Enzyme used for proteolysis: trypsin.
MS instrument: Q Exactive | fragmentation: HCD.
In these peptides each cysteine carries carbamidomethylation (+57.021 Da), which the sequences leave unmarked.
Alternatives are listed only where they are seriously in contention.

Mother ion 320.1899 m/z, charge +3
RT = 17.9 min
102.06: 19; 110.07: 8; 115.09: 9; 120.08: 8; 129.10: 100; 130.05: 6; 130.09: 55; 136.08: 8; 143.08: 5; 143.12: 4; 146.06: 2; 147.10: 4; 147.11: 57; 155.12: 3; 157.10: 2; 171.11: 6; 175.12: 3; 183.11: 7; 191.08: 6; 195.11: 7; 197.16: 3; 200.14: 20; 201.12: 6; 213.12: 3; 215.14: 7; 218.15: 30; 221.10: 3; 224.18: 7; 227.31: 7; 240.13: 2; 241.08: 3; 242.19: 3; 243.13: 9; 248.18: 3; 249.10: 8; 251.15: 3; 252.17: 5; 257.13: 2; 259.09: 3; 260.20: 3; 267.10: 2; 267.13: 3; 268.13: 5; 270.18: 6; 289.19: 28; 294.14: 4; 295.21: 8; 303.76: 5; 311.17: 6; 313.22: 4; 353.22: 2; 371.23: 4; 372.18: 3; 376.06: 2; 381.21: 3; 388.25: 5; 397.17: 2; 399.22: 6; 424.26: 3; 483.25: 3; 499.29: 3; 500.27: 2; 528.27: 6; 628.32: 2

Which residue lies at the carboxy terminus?
Lysine, K.

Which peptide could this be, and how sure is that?
AKLEEVAAK
Match confidence: 90%
Competing matches: n/a

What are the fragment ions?
102.06	imm(E)
115.09	int(AA-CO)
129.10	y1-H2O
130.09	y1-NH3
143.08	int(AA)
143.12	int(VA-CO)
147.11	y1
171.11	int(VA)
183.11	b2-NH3
200.14	b2
201.12	y2-NH3
213.12	b4-NH3^2+
215.14	int(LE-CO)
218.15	y2
241.08	int(EE-H2O)
242.19	int(KL)
243.13	int(LE)
259.09	int(EE)
289.19	y3
295.21	b3-H2O
313.22	b3
371.23	y4-NH3
372.18	int(LEE)
388.25	y4
424.26	b4-H2O
499.29	y5-H2O
500.27	y5-NH3

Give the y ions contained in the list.
y1, y2, y3 and y4.

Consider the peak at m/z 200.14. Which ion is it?
At m/z 200.14: b2, corresponding to the first 2 residues (AK), charge 1+.

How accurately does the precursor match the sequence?
Calc. m/z 320.1904, error -1.7 ppm.

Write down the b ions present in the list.
b2 and b3.